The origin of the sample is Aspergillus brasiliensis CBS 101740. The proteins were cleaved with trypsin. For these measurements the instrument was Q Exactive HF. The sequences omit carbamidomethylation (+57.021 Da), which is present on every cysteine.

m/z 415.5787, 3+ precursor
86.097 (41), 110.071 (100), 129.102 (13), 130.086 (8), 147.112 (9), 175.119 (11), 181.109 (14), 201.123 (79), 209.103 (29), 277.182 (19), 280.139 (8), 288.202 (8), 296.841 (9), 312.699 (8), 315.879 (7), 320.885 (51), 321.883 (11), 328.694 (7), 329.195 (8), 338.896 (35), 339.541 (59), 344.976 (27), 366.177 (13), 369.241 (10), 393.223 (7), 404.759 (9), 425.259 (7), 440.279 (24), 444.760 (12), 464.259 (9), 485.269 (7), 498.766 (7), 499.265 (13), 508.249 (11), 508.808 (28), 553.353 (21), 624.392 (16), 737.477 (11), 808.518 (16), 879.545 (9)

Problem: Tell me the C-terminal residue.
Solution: Lysine, symbol K.

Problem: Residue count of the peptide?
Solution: Residue count: 11.

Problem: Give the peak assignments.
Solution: 147.112 (y(1)), 553.353 (y(4)), 277.182 (y(4)++), 624.392 (y(5)), 312.699 (y(5)++), 737.477 (y(6)), 369.241 (y(6)++), 808.518 (y(7)), 404.759 (y(7)++), 879.545 (y(8)), 440.279 (y(8)++), 508.808 (y(9)++), 339.541 (y(9)+++), 366.177 (b(3)), 508.249 (b(5)), 129.102 (y(1)-H2O), 130.086 (y(1)-NH3), 201.123 (a(2)), 181.109 (HA-CO internal), 209.103 (HA internal), 280.139 (HAA internal), 393.223 (IHAA internal), 86.097 (imm. L/I), 110.071 (imm. H)

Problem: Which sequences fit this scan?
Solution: DIHAALAHIRK (almost certain, 99%)